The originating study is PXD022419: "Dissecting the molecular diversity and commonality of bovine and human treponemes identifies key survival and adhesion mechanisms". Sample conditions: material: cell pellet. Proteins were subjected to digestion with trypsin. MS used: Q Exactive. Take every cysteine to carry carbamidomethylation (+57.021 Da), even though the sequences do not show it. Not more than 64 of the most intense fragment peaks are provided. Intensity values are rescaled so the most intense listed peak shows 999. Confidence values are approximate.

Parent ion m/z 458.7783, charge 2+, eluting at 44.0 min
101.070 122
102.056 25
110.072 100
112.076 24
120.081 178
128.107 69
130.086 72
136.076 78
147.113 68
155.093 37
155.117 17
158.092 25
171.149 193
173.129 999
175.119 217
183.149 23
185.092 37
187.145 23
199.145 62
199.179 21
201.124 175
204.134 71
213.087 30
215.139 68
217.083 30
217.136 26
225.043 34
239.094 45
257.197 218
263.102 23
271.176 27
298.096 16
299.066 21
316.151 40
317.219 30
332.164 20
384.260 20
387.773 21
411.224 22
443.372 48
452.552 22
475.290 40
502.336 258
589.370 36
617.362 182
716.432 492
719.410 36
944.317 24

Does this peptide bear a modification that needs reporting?
No modification to report.

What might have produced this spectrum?
  TVVDTLIR, 95%

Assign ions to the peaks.
- a2, 173.129
- y6, 716.432
- y4, 502.336
- y1, 175.119
- int(VV-CO), 171.149
- y5, 617.362
- b2, 201.124
- int(TL), 215.139
- int(VV), 199.145
- int(VDT), 316.151
- int(DT), 217.083
- y2-NH3, 271.176
- y1-NH3, 158.092
- int(TL-CO), 187.145
- y3-NH3, 384.260